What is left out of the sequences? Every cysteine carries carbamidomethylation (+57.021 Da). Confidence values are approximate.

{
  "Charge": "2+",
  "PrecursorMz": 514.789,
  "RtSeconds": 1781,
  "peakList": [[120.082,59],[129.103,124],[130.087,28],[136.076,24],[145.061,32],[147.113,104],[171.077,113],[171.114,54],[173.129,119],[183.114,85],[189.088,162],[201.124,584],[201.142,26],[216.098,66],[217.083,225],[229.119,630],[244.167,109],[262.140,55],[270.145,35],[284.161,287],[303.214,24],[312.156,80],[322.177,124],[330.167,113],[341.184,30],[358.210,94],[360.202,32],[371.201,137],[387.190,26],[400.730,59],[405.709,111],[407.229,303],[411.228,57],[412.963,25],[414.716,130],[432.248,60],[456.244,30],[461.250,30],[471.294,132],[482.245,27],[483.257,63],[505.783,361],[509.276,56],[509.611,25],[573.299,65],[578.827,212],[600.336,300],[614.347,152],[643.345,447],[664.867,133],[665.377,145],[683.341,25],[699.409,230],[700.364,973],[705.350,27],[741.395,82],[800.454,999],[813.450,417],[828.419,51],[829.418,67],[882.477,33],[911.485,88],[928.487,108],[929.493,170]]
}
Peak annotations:
y7 800.454
b2 229.119
a2 201.124
p-18^2+ 505.783
y5 600.336
y6 699.409
y8 929.493
y4 471.294
y1-18 129.103
b3 330.167
y2 244.167
y1 147.113
y3 358.210
y8-18 911.485
b3-18 312.156
y7^2+ 400.730
b4-18 411.228
y3-17 341.184
y8-18^2+ 456.244
y1-17 130.087
Possible identities:
* VETVEINPK: 0.99
Modifications: none | Formula: C45H77N11O16 | Theoretical neutral mass: 1027.5550 Da | Cleavages seen: 8 of 8 | Source protein: POC1 centriolar protein homolog B (POC1B, Q8TC44) | Location: 340-348 | Species: Homo sapiens

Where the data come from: This sample is of Homo sapiens origin. Protein cleavage by trypsin. The data were collected using HCD fragmentation.